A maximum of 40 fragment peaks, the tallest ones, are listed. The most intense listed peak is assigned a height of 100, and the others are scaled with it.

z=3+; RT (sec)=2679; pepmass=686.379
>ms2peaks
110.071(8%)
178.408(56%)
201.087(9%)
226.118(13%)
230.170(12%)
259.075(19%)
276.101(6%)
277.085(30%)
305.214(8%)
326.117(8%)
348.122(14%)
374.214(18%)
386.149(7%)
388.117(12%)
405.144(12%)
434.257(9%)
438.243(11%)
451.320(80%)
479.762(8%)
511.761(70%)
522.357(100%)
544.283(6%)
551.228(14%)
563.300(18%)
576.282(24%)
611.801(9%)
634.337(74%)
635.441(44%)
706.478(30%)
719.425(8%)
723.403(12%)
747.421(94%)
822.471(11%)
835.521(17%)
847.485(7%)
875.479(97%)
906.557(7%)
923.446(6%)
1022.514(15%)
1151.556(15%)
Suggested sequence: (tmtpro)-EEALQM(ox)EAEALAK(tmtpro), 0.90
Formula: C76[13C]14H151N17[15N]4O30S; Explained intensity: 70%; Backbone bonds with an ion: 12 of 12; Protein's organism: Homo sapiens
Peak annotations: 451.32: y(1) | 522.36: y(2) | 635.44: y(3) | 706.48: y(4) | 835.52: y(5) | 906.56: y(6) | 434.26: b(1) | 563.30: b(2) | 634.34: b(3) | 747.42: b(4) | 875.48: b(5) | 1022.51: b(6) | 1151.56: b(7) | 719.43: a(4) | 847.49: a(5) | 201.09: internal-EA | 259.08: internal-M(ox)E-18 | 276.10: internal-QM(ox) | 277.09: internal-M(ox)E | 348.12: internal-M(ox)EA | 405.14: internal-QM(ox)E | 305.21: tag ion

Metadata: The analysed material came from Homo sapiens. The peptides result from digestion with trypsin. Note that the data were acquired on Orbitrap Fusion Lumos with HCD fragmentation.